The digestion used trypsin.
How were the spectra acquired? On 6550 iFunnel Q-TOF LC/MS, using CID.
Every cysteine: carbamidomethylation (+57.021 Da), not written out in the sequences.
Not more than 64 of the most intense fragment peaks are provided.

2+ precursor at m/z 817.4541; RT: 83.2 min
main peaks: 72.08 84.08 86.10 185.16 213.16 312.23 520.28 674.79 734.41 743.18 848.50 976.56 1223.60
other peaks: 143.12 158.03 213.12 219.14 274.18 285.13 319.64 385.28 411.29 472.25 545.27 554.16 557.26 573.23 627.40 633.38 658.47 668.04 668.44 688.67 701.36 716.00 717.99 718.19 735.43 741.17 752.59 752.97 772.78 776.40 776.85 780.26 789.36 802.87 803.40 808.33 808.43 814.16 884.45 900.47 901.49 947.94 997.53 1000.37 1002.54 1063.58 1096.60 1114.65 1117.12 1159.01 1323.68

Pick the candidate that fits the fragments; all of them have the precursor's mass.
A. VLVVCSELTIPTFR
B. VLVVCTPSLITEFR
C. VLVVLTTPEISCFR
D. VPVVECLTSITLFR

Answer: A
b and y ions matched to peaks: 10 for A, 5 for B, 4 for C and 0 for D.

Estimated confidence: 0.99
Annotation:
72.08 → V immonium
86.10 → L/I immonium
185.16 → a2
213.16 → b2
312.23 → b3
411.29 → b4
472.25 → internal-LVVC
520.28 → y4
633.38 → y5
734.41 → y6
808.43 → prec-H2O^2+
900.47 → b8
976.56 → y8
1063.58 → y9
1096.60 → b10-H2O
1223.60 → y10